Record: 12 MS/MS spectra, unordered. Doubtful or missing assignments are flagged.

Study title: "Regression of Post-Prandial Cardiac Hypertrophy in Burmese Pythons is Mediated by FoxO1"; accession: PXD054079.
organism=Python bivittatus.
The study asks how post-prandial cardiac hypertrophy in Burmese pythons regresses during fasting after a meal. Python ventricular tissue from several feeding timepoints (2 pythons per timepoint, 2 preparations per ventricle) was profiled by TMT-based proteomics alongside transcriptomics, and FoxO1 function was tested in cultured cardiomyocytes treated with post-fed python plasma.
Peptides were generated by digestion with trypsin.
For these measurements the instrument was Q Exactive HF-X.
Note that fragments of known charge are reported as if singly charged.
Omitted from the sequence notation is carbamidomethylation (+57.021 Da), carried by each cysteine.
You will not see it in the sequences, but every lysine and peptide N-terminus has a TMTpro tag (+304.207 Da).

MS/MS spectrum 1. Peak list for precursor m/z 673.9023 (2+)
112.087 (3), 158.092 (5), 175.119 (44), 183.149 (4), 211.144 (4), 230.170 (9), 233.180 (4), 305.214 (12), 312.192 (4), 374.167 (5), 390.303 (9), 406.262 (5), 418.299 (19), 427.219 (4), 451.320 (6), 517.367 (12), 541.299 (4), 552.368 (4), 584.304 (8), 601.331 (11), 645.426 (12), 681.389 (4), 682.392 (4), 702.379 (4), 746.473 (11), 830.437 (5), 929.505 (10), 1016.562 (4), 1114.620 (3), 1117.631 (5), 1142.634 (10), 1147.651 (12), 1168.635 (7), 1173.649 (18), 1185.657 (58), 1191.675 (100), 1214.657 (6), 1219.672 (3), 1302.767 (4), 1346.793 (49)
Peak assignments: 175.12: y1+, 601.33: y5+, 702.38: y6+, 830.44: y7+, 929.51: y8+, 418.30: b1+, 517.37: b2+, 645.43: b3+, 746.47: b4+, 158.09: y1-NH3+, 374.17: y3-NH3+, 584.30: y5-NH3+, 390.30: a1+, 1346.79: precursor+, 312.19: TPL internal, 427.22: PLTD internal, 112.09: Imm-R-NH3, 305.21: tag ion
Candidate sequences: {"LVQTPLTDR": "good"}

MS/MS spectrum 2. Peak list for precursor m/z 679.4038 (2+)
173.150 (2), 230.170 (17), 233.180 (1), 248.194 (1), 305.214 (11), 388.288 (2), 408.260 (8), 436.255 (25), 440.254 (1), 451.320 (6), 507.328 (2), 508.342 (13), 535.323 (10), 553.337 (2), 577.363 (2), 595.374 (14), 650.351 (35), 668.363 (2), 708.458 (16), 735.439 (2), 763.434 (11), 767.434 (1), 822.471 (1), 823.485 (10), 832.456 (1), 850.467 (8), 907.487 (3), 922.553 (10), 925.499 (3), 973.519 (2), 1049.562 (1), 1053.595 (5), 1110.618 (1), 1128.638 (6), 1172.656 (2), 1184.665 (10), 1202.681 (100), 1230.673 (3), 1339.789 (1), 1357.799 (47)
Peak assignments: 451.32: y1+, 508.34: y2+, 595.37: y3+, 708.46: y4+, 823.49: y5+, 922.55: y6+, 436.26: b1+, 535.32: b2+, 650.35: b3+, 763.43: b4+, 850.47: b5+, 907.49: b6+, 577.36: y3-H2O+, 832.46: b5-H2O+, 408.26: a1+, 507.33: a2+, 735.44: a4+, 822.47: a5+, 1357.80: precursor+, 305.21: tag ion
Candidate sequences: {"MVDLSGK": "firm"}

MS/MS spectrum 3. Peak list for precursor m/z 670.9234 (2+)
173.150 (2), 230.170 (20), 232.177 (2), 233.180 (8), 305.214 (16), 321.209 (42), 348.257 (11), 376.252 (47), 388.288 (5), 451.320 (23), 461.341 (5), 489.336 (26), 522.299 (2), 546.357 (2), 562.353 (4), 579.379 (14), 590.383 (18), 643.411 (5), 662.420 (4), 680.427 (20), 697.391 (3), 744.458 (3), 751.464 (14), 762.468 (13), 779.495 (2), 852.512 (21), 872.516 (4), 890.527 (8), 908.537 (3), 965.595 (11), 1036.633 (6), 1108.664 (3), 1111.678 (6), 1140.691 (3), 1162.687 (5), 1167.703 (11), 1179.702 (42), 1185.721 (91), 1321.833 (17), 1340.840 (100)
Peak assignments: 451.32: y1+, 579.38: y2+, 751.46: y4+, 852.51: y5+, 965.60: y6+, 376.25: b1+, 489.34: b2+, 590.38: b3+, 762.47: b5+, 890.53: b6+, 562.35: y2-NH3+, 744.46: b5-H2O+, 872.52: b6-H2O+, 348.26: a1+, 461.34: a2+, 1340.84: precursor+, 305.21: tag ion
Candidate sequences: {"ALTTAQK": "fair"}

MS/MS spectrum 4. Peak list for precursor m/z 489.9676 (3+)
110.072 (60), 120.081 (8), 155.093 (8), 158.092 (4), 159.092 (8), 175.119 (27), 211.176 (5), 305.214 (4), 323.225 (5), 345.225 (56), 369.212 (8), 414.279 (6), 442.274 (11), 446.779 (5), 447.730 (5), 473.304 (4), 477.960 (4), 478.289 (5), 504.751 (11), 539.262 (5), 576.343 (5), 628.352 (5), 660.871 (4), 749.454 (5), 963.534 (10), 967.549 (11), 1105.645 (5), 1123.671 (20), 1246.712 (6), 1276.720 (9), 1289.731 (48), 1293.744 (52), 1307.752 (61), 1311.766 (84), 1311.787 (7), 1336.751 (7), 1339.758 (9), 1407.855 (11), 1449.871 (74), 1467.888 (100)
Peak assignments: 175.12: y1+, 345.23: y3+, 446.78: y5++, 576.34: b2+, 1123.67: b4+, 158.09: y1-NH3+, 1467.89: precursor+, 305.21: tag ion
Candidate sequences: {"RDKDGIR": "fair"}

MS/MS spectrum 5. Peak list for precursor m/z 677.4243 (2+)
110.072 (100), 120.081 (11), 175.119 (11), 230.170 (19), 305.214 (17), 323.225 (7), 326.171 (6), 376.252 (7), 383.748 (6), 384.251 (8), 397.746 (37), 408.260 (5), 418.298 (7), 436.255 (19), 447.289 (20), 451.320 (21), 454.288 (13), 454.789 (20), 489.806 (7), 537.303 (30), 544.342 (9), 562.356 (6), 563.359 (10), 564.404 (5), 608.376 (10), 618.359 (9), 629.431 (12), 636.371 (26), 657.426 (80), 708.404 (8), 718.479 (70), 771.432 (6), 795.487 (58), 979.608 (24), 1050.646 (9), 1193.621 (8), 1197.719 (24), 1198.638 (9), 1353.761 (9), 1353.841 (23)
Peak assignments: 451.32: y1+, 564.40: y2+, 718.48: y4+, 436.26: b1+, 537.30: b2+, 636.37: b3+, 618.36: b3-H2O+, 408.26: a1+, 608.38: a3+, 1353.84: precursor+, 305.21: tag ion
Candidate sequences: {"MTVPGLK": "good"}

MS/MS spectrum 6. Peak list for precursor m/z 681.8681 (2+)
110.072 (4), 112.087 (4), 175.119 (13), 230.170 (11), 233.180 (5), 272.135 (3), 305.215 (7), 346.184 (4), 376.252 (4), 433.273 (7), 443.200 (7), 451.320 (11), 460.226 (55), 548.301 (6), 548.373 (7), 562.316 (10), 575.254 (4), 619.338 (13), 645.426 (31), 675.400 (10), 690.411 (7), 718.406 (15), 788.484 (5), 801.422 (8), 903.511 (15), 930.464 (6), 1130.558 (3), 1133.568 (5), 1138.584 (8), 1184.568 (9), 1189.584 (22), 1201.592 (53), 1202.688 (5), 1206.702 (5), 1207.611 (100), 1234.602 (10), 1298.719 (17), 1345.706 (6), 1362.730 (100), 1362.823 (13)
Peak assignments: 175.12: y1+, 346.18: y3+, 460.23: y4+, 575.25: y5+, 801.42: y7+, 930.46: y8+, 433.27: b1+, 562.32: b2+, 675.40: b3+, 788.48: b4+, 903.51: b5+, 272.14: y2-NH3+, 443.20: y4-NH3+, 1362.73: precursor+, 112.09: Imm-R-NH3, 305.22: tag ion
Candidate sequences: {"QELLDNGNR": "firm"}

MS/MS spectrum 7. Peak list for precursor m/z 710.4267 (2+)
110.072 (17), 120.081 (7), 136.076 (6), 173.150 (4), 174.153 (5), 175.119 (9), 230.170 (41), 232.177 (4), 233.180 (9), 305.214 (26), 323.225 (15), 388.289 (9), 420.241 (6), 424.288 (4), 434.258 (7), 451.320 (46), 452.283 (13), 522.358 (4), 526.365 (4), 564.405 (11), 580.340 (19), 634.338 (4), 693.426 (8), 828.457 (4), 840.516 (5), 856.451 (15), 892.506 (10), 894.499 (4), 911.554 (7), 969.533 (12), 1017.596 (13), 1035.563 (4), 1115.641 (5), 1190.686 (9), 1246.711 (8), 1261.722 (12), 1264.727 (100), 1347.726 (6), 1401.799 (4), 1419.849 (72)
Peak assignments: nothing assigned
Candidate sequences: unidentified

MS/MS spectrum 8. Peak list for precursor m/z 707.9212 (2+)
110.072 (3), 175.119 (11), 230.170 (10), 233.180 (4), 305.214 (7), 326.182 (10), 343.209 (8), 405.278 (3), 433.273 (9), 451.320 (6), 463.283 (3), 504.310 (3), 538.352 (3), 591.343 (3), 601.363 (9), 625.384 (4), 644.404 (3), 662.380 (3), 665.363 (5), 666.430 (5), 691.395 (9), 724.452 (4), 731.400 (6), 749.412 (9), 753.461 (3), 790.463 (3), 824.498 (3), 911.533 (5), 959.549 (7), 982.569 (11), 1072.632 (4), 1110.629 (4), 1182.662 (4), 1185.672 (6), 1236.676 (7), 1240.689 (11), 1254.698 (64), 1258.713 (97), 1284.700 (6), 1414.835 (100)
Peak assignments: 451.32: y1+, 538.35: y2+, 625.38: y3+, 724.45: y4+, 463.28: b2+, 691.40: b4+, 790.46: b5+, 1414.84: precursor+, 305.21: tag ion
Candidate sequences: {"SALDVSSK": "good"}
Another precursor seems to contribute: QASASPLLPAR (2+), giving 175.12: y1+, 343.21: y3+, 504.31: b2+, 591.34: b3+, 662.38: b4+, 666.43: y6+, 749.41: b5+, 753.46: y7+, 824.50: y8+, 911.53: y9+, 959.55: b7+, 982.57: y10+, 1072.63: b8+

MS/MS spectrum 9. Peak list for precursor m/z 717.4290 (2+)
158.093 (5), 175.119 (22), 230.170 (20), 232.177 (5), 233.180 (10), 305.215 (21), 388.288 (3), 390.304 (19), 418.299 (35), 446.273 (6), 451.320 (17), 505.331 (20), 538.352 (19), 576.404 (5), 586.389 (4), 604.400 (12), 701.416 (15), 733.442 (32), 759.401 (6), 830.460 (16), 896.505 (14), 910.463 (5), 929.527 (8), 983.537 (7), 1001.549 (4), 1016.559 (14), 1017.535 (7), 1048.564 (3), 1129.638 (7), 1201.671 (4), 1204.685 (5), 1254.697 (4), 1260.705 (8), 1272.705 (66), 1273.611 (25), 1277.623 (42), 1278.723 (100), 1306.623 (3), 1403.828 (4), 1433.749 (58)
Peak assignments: 451.32: y1+, 538.35: y2+, 701.42: y3+, 830.46: y4+, 929.53: y5+, 1016.56: y6+, 418.30: b1+, 505.33: b2+, 604.40: b3+, 733.44: b4+, 896.51: b5+, 983.54: b6+, 586.39: b3-H2O+, 390.30: a1+, 576.40: a3+, 305.22: tag ion
Candidate sequences: {"LSVEYSK": "firm"}

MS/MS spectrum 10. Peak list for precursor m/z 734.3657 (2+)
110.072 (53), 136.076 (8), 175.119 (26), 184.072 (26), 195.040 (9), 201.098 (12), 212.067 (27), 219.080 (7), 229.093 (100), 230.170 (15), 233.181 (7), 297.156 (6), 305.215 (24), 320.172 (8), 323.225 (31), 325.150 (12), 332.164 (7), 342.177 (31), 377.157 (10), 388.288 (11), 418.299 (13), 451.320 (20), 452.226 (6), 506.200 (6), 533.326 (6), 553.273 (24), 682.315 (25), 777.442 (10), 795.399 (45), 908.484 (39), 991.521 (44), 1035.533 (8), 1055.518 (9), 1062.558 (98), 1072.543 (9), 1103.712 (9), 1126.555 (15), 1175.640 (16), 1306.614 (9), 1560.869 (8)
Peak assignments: nothing assigned
Candidate sequences: unknown

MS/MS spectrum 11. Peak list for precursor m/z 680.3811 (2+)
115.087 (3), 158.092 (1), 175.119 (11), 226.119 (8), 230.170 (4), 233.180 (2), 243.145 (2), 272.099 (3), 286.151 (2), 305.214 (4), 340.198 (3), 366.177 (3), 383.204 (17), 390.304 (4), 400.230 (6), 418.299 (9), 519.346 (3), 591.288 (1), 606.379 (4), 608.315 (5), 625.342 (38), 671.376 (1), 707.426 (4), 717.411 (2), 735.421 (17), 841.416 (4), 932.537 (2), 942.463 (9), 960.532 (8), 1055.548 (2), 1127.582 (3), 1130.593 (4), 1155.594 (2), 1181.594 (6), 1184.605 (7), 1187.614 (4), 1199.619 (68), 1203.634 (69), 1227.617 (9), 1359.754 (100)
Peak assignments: 175.12: y1+, 400.23: y3+, 625.34: y5+, 841.42: y7+, 942.46: y8+, 418.30: b1+, 519.35: b2+, 606.38: b3+, 735.42: b4+, 960.53: b6+, 158.09: y1-NH3+, 286.15: y2-NH3+, 383.20: y3-NH3+, 608.32: y5-NH3+, 717.41: b4-H2O+, 390.30: a1+, 707.43: a4+, 932.54: a6+, 671.38: precursor-H2O++, 1359.75: precursor+, 305.21: tag ion
Candidate sequences: {"LTSEPQPQR": "good"}

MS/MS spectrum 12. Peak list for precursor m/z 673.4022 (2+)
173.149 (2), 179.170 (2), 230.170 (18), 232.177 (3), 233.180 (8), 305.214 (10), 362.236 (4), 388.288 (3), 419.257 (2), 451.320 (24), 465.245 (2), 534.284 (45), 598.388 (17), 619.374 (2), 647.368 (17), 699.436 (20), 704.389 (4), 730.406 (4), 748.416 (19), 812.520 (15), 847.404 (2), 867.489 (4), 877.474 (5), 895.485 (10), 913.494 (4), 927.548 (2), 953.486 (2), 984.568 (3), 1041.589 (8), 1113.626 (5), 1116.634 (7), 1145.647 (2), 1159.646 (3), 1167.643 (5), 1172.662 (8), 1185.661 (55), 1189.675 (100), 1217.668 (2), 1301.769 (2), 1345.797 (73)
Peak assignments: 451.32: y1+, 598.39: y2+, 699.44: y3+, 812.52: y4+, 927.55: y5+, 984.57: y6+, 362.24: b1+, 419.26: b2+, 534.28: b3+, 647.37: b4+, 748.42: b5+, 895.49: b6+, 730.41: b5-H2O+, 877.47: b6-H2O+, 619.37: a4+, 867.49: a6+, 1345.80: precursor+, 305.21: tag ion
Candidate sequences: {"GGDITFK": "firm"}